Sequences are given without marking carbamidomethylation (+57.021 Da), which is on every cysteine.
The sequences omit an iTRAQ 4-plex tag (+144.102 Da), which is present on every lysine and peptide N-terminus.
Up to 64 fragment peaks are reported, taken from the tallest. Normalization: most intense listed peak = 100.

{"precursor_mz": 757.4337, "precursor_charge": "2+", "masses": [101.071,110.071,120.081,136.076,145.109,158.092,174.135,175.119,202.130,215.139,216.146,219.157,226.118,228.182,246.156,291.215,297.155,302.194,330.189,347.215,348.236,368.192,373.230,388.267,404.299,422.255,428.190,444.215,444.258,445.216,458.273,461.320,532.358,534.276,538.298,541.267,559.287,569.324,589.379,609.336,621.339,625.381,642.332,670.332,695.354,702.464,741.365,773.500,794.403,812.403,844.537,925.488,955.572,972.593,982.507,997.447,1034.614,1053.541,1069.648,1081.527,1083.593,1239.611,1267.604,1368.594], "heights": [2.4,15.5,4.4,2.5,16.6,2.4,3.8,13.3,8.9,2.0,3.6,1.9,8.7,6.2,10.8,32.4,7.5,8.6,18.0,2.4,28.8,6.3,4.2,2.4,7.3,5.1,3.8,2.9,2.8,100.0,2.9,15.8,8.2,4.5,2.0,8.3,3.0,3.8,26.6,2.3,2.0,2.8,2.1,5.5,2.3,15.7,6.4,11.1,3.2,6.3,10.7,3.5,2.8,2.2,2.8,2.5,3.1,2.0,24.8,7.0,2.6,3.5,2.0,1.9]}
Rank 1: GQDPQAALGALGK
Confidence: 0.99
Formula: C60[13C]6H112N18[15N]2O20
Precursor error: +1.6 ppm
Bonds covered: 12 of 12
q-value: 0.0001
Protein: Valine--tRNA ligase (Vars1, Q9Z1Q9)
Measured neutral mass: 1512.853 Da
Specificity: one end was not made by the enzyme
Order taken from the database: none
Peak labels: y(1)+ = 291.215, y(2)+ = 348.236, y(3)+ = 461.320, y(4)+ = 532.358, y(5)+ = 589.379, y(6)+ = 702.464, y(7)+ = 773.500, y(8)+ = 844.537, y(9)+ = 972.593, y(10)+ = 1069.648, b(1)+ = 202.130, b(2)+ = 330.189, b(3)+ = 445.216, b(5)+ = 670.332, b(6)+ = 741.365, b(7)+ = 812.403, b(8)+ = 925.488, b(9)+ = 982.507, b(10)+ = 1053.541, y(9)-NH3+ = 955.572, b(3)-NH3+ = 428.190, a(1)+ = 174.135, a(2)+ = 302.194, a(5)+ = 642.332, internal PQ = 226.118, internal PQA = 297.155, internal PQAA = 368.192, internal PQAALG = 538.298, imm. Q = 101.071, tag ion = 145.109

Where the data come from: Source species: Mus musculus. Experimental condition: material: sperm; itraq mix: Cmtm4 knockout and wild type. Protease: trypsin. The measurements were made on Q Exactive.